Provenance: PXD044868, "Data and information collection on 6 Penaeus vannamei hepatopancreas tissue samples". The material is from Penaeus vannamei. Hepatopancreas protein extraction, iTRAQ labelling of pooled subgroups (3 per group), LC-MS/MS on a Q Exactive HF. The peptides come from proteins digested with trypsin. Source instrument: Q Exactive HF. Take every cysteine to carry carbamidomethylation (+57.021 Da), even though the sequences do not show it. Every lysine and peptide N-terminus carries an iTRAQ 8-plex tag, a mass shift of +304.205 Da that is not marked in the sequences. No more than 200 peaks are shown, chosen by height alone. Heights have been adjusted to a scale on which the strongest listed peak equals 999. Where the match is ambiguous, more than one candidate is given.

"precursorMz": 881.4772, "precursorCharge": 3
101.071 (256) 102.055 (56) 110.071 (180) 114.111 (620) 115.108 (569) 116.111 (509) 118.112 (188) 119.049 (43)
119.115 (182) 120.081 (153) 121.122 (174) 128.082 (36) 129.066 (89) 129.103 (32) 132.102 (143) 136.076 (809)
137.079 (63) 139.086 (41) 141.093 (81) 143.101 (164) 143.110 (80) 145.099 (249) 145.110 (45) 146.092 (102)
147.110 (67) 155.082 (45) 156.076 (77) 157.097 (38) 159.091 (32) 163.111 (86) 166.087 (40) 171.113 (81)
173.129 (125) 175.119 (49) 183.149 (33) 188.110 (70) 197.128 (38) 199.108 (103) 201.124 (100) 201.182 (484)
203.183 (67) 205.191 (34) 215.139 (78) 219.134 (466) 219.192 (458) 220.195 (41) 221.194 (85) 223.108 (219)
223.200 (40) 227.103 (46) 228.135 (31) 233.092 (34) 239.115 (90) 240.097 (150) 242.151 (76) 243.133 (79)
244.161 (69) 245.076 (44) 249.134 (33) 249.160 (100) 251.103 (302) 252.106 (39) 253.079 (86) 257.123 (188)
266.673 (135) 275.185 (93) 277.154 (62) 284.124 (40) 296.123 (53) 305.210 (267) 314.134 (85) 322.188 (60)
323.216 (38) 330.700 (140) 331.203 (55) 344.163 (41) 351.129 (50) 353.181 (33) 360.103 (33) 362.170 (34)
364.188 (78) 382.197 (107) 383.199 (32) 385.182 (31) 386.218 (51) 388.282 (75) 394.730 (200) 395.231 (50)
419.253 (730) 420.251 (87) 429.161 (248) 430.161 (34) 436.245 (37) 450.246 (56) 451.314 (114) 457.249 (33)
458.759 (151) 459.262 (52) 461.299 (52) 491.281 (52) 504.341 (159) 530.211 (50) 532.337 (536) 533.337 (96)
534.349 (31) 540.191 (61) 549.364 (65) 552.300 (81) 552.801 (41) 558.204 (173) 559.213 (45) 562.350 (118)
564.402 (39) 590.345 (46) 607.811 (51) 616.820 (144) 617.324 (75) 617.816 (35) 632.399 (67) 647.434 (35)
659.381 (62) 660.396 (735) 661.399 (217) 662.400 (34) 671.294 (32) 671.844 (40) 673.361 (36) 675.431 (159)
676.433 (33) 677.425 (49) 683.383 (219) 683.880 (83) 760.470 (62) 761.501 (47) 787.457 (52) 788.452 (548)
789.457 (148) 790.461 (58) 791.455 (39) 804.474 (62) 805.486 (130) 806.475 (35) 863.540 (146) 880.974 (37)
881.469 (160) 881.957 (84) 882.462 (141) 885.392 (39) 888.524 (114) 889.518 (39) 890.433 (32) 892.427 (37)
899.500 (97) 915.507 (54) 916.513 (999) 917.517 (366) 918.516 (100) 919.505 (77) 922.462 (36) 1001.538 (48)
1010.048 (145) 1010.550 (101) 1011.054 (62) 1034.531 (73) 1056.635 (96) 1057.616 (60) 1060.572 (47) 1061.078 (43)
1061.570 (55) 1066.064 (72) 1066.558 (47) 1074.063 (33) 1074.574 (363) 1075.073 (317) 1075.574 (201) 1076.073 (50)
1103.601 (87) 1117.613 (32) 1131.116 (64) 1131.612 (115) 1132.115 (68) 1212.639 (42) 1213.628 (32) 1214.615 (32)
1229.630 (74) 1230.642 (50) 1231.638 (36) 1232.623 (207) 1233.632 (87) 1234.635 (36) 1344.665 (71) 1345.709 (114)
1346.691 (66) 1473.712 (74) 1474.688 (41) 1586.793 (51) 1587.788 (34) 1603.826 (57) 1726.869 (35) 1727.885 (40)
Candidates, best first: {"NLQQQPTDDELKEIYSL": "high"}
Mods: only the fixed ones; Chemical formula: C102[13C]14H188N28[15N]2O39; Monoisotopic mass: 2641.4060 Da; Precursor mass error: +1.4 ppm; Backbone bonds with an ion: 14 of 16; Neutral mass: 2641.410 Da; Peptide ends: one end was not made by the enzyme
Peak labels: 101.071 (Q immonium) | 102.055 (E immonium) | 114.111 (reporter) | 115.108 (reporter) | 116.111 (reporter) | 118.112 (reporter) | 119.115 (reporter) | 121.122 (reporter) | 132.102 (y1) | 136.076 (Y immonium) | 137.079 (Y immonium isotope) | 171.113 (internal PT-CO) | 199.108 (internal PT) | 201.124 (y2-H2O) | 215.139 (internal EL-CO) | 219.134 (y2) | 223.108 (internal YS-CO) | 233.092 (internal YS-H2O) | 242.151 (internal LQ) | 243.133 (internal EL) | 245.076 (internal DE) | 249.160 (internal IY-CO) | 251.103 (internal YS) | 252.106 (internal YS isotope) | 257.123 (internal QQ) | 277.154 (internal IY) | 296.123 (internal PTD-H2O) | 305.210 (tag ion) | 314.134 (internal PTD) | 360.103 (internal DDE) | 364.188 (y3-H2O) | 382.197 (y3) | 383.199 (y3 isotope) | 385.182 (internal QQQ) | 419.253 (b1) | 429.161 (internal PTDD) | 430.161 (internal PTDD isotope) | 504.341 (a2) | 532.337 (b2) | 533.337 (b2 isotope) | 558.204 (internal PTDDE) | 562.350 (internal KE) | 632.399 (a3) | 660.396 (b3) | 661.399 (b3 isotope) | 662.400 (b3 2nd isotope) | 675.431 (internal ELK) | 676.433 (internal ELK isotope) | 788.452 (b4) | 789.457 (b4 isotope) | 790.461 (internal DELK) | 804.474 (internal ELKE) | 881.469 (prec+++) | 888.524 (a5) | 899.500 (b5-NH3) | 916.513 (b5) | 917.517 (b5 isotope) | 918.516 (b5 2nd isotope) | 1001.538 (b12-NH3++) | 1010.048 (b12++) | 1010.550 (b12++ isotope) | 1011.054 (b12++ 2nd isotope) | 1056.635 (y6) | 1066.064 (b13-NH3++) | 1066.558 (b13-NH3++ isotope) | 1074.574 (b13++) | 1075.073 (b13++ isotope) | 1075.574 (b13++ 2nd isotope) | 1076.073 (b13++ 3rd isotope) | 1131.116 (b14++) | 1131.612 (b14++ isotope) | 1132.115 (b14++ 2nd isotope) | 1212.639 (b15++) | 1229.630 (b8) | 1230.642 (b8 isotope) | 1231.638 (b8 2nd isotope) | 1344.665 (b9) | 1473.712 (b10) | 1586.793 (b11) | 1587.788 (b11 isotope)